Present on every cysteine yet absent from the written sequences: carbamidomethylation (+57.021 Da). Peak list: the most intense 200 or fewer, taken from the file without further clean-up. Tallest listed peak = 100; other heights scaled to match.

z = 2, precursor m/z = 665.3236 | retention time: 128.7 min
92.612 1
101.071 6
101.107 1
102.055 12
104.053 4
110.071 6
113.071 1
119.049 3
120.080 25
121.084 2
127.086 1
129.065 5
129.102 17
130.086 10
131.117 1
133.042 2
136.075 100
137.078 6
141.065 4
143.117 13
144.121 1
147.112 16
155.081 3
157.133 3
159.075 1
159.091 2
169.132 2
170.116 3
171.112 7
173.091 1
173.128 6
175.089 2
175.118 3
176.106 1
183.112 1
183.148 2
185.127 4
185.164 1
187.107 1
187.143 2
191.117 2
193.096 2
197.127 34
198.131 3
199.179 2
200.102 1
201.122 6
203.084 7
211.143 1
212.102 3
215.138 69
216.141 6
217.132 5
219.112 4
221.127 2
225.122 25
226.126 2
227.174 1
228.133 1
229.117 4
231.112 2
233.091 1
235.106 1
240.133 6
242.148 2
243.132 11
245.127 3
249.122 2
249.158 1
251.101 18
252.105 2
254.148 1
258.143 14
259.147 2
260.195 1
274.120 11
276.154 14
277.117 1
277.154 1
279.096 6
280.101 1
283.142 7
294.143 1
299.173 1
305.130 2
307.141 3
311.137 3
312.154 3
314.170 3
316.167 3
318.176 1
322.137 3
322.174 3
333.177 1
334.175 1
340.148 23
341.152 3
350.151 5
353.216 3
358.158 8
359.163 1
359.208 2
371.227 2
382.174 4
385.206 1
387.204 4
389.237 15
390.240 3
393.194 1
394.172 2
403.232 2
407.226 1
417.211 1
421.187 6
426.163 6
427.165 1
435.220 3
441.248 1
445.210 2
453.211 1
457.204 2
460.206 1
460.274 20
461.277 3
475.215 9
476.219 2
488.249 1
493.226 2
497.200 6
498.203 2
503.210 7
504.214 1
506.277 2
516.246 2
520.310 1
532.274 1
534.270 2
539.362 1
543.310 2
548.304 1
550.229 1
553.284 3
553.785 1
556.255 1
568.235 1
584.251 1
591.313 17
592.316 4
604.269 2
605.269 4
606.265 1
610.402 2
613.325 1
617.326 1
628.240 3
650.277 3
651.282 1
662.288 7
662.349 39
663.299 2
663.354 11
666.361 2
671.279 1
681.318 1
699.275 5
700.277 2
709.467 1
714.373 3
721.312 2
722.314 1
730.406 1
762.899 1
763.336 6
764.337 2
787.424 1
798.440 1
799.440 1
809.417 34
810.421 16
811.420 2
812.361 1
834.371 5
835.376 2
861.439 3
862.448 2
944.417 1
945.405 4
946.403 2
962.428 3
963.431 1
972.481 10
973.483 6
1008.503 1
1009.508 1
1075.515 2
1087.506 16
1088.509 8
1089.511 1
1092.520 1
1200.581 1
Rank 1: ELDYFAMALEK
Estimated probability: 99%
Modified residues: none | Intensity explained: 70% | Bonds covered: 10 of 10 | Protein: Phosphoglycerate kinase (PGK2, A0A671UGW5) | Species: Sparus aurata
Fragment annotation: y1 = 147.112; y2 = 276.154; y3 = 389.237; y4 = 460.274; y5 = 591.313; y6 = 662.349; y7 = 809.417; y8 = 972.481; y9 = 1087.506; y10 = 1200.581; b2 = 243.132; b3 = 358.158; y1-H2O = 129.102; y1-NH3 = 130.086; y2-H2O = 258.143; y3-H2O = 371.227; b2-H2O = 225.122; b3-H2O = 340.148; b4-H2O = 503.210; b5-H2O = 650.277; b6-H2O = 721.312; a1 = 102.055; a2 = 215.138; internal AL-CO = 157.133; internal AM-CO = 175.089; internal AL = 185.127; internal FA-CO = 191.117; internal LD-CO = 201.122; internal AM = 203.084; internal FA = 219.112; internal LD = 229.117; internal DY-CO = 251.101; internal AMA = 274.120; internal DY = 279.096; internal YF-CO = 283.142; internal YF = 311.137; internal ALE = 314.170; internal MAL = 316.167; internal FAM = 350.151; internal YFA = 382.174; internal AMAL = 387.204; internal FAMA = 421.187; internal DYF = 426.163; internal MALE = 445.210; internal DYFA = 497.200; immonium K = 101.107; immonium M = 104.053; immonium F = 120.080; immonium Y = 136.075; immonium F iso1 = 121.084; immonium Y iso1 = 137.078; a2 iso1 = 216.141; b2-H2O iso1 = 226.126; internal DY-CO iso1 = 252.105; y2-H2O iso1 = 259.147; y2 iso1 = 277.154; internal DY iso1 = 280.101; b3-H2O iso1 = 341.152; b3 iso1 = 359.163; y3 iso1 = 390.240; internal DYF iso1 = 427.165; y4 iso1 = 461.277; internal DYFA iso1 = 498.203; b4-H2O iso1 = 504.214; y5 iso1 = 592.316; b5-H2O iso1 = 651.282; y6 iso1 = 663.354; b6-H2O iso1 = 722.314; y7 iso1 = 810.421; y7 iso2 = 811.420; y8 iso1 = 973.483; y9 iso1 = 1088.509; y9 iso2 = 1089.511

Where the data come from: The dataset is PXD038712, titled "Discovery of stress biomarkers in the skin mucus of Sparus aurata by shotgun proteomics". The sample was sourced from Sparus aurata. Sample conditions: material: skin mucus; treatment: hypoxia. Cleaved with trypsin. Data were collected on Q Exactive.